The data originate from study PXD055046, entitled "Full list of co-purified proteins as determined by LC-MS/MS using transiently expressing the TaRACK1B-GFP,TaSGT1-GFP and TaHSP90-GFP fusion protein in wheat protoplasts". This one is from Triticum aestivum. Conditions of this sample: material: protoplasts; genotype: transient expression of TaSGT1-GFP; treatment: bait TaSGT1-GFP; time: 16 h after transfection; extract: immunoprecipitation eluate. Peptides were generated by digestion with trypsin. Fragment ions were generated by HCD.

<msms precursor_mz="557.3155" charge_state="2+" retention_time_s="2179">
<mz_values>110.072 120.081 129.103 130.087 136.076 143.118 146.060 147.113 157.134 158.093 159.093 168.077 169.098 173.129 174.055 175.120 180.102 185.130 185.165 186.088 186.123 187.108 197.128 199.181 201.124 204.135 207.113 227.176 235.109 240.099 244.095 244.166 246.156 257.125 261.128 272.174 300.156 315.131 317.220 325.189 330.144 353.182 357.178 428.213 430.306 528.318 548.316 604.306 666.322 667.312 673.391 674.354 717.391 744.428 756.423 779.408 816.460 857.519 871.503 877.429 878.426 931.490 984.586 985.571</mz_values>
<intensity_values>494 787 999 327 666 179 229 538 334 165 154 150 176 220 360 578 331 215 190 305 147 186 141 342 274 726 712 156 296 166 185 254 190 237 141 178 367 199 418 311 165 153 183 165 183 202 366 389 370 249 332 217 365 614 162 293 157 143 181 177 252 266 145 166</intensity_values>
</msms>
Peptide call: QGALANELLGK, 99%
Mods: none
Formula: C48H84N14O16
Calculated mass: 1112.6190 Da
Error: -2.3 ppm
Cleavages seen: 9 of 10
Ion assignments:
- y1-H2O+, 129.103
- y2+, 204.135
- y7+, 744.428
- y1+, 147.113
- y3+, 317.220
- b7-H2O+, 666.322
- parent-H2O++, 548.316
- y6+, 673.391
- y1-NH3+, 130.087
- b2+, 186.088
- b8-H2O+, 779.408
- b7-NH3+, 667.312
- b3+, 257.125
- int ANE, 315.131
- y2-NH3+, 187.108
- int NEL, 357.178
- y4+, 430.306
- y10+, 985.571
- b3-NH3+, 240.099
- int LANE, 428.213
- a2+, 158.093
- b4-NH3+, 353.182
- b2-H2O+, 168.077
- y2-H2O+, 186.123
- y8+, 857.519